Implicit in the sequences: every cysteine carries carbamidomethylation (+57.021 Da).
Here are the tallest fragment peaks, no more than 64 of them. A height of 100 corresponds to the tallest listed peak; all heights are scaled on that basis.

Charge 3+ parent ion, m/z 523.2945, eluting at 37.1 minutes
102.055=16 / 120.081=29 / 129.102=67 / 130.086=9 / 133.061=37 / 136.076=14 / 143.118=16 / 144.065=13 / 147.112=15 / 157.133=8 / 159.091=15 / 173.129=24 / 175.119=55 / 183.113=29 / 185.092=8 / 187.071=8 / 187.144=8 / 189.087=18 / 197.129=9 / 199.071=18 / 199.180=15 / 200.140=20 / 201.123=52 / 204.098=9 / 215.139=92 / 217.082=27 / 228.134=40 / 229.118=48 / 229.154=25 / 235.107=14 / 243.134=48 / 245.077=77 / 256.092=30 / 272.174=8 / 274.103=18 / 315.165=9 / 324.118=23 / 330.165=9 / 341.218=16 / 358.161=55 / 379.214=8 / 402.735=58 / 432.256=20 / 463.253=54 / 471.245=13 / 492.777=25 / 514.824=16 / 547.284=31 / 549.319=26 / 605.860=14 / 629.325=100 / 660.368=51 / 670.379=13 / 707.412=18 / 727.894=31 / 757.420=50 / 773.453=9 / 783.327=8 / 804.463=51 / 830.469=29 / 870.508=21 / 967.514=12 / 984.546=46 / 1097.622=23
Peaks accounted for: y1 +R at 175.119; y5 at 629.325; y5^2+ at 315.165; y6 +K at 757.420; y6^2+ at 379.214; y7 +I at 870.508; y8 +N at 984.546; y8^2+ at 492.777; y9 +I at 1097.622; y9^2+ at 549.319; y10^2+ +I at 605.860; y11^2+ +E at 670.379; y12^2+ +D at 727.894; b2 +ID at 229.118; b3 +E at 358.161; b4 +I at 471.245; y8-NH3 at 967.514; a2 at 201.123; a3 at 330.165; internal IIN at 341.218; E immonium at 102.055
Possible peptides:
- IDEIINIKPEIDR, 0.99
PTMs: none | Formula: C69H118N18O23 | Backbone bonds with an ion: 9 of 12 | Observed mass: 1566.862 Da | Order taken from the database: P9-D12

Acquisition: Peptides were produced with trypsin as the protease. Instrument: Q Exactive HF, HCD.